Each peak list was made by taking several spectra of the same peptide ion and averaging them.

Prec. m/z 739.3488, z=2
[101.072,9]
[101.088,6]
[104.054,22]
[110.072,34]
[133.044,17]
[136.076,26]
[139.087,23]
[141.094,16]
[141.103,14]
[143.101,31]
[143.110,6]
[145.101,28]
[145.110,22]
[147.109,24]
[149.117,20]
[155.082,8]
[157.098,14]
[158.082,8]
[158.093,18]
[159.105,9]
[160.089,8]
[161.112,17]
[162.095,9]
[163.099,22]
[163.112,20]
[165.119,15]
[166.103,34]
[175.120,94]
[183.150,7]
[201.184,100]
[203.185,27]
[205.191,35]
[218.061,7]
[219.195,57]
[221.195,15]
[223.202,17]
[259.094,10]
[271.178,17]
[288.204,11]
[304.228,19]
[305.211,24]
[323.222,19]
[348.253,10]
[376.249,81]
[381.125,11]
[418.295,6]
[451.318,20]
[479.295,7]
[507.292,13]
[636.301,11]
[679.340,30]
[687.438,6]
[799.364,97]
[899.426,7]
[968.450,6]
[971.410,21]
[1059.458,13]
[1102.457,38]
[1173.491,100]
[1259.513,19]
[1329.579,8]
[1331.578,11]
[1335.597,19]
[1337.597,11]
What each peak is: [(175.120, "y1"), (288.204, "y2"), (636.301, "y5"), (799.364, "y6"), (971.410, "y8"), (1102.457, "y9"), (376.249, "b1"), (507.292, "b2"), (679.340, "b4"), (899.426, "b6"), (1059.458, "b7"), (158.093, "y1-NH3"), (271.178, "y2-NH3"), (348.253, "a1"), (479.295, "a2"), (381.125, "int. YGC[+57.0215]"), (104.054, "M immonium"), (133.044, "C(cam) immonium"), (136.076, "Y immonium"), (305.211, "intact tag")]
Assignment: [+304.2054]-AMGDYGC[+57.0215]MLR
Probability correct: 99%
Mods: an iTRAQ 8-plex tag on the N-terminus and carbamidomethylation on C7
Protein match: Undecaprenyl-phosphate 4-deoxy-4-formamido-L-arabinose transferase (arnC, P77757)

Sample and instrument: The sample material stems from Escherichia coli. Peptide fragmentation: HCD.